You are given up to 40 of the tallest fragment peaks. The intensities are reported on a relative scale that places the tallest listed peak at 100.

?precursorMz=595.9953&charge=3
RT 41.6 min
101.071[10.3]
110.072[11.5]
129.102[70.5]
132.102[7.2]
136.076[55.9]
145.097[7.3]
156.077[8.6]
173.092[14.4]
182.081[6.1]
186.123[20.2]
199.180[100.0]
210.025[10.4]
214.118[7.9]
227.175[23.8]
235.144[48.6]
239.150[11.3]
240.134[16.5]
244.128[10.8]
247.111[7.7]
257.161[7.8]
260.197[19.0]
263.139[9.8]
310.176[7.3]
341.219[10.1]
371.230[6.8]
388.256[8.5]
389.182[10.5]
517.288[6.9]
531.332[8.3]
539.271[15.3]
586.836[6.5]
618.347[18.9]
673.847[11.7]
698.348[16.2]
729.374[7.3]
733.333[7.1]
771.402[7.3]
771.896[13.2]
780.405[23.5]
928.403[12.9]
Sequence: LINVKQENTQTEQKL
Reliability: confident
Molecular formula: C76H132N22O27 | Precursor error: +0.5 ppm | Matched intensity: 39% | Bond coverage: 7 of 14 | Measured neutral mass: 1784.964 Da
Labelled peaks: 101.07 is Q immonium, 132.10 is y1, 199.18 is a2, 227.18 is b2, 260.20 is y2, 341.22 is b3, 371.23 is y3-NH3, 388.26 is y3, 618.35 is y5, 673.85 is y11²⁺, 729.37 is y6-NH3, 771.40 is y13-H2O²⁺, 771.90 is y13-NH3²⁺, 780.41 is y13²⁺

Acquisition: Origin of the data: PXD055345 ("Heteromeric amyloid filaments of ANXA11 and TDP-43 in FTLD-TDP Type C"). This one is from Homo sapiens. The sample: material: prefrontal cortex, sarkosyl-insoluble filament extract; clinical group: FTLD-TDP type C; extract: sarkosyl-insoluble, chymotrypsin digest; fraction: 2. Digested with chymotrypsin. For these measurements the instrument was Q Exactive Plus and fragmentation was done by HCD.